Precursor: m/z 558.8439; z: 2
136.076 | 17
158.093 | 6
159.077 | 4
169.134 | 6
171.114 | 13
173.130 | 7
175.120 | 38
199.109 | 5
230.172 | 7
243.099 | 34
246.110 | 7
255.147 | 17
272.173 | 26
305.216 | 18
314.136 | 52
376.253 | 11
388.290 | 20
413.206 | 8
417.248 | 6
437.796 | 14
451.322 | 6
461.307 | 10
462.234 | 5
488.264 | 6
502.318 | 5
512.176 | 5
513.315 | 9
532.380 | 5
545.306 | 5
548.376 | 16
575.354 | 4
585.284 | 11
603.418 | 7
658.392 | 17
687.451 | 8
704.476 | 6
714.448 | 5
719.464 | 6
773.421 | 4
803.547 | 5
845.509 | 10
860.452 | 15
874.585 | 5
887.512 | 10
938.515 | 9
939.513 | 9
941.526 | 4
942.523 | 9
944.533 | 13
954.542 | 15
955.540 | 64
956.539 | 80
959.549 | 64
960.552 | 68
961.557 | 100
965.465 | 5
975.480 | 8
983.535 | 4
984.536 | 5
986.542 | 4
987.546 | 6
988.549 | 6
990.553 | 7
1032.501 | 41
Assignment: [+42.0106]-AEAVK[+304.2071]PR, probability 0.99
Modifications: acetylation on the N-terminus and a TMTpro tag on K5
Elemental formula: C43[13C]7H86N12[15N]2O14
Bonds covered: 6 of 6
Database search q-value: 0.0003
Protein's organism: Mus musculus
Measured neutral mass: 1115.673 Da
Residues the ladder does not order: none
Marked peaks: 158.093 y(1)-NH3 | 175.120 y(1) | 243.099 b(2) | 255.147 y(2)-NH3 | 272.173 y(2) | 305.216 intact tag | 314.136 b(3) | 413.206 b(4) | 437.796 y(5)(2+) | 502.318 y(6)(2+) | 603.418 int. AVK[+304.2071] | 687.451 y(3)-NH3 | 704.476 y(3) | 803.547 y(4) | 845.509 b(5) | 874.585 y(5)

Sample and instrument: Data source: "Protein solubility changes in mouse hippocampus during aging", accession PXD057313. The origin of the sample is Mus musculus. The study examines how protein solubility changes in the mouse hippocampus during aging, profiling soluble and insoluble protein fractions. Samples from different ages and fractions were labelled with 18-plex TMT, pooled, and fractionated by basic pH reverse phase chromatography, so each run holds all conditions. Sample details: run type: fraction series; material: hippocampus; fraction: 27. Protease: trypsin. Data were collected with HCD fragmentation on Orbitrap Exploris 480.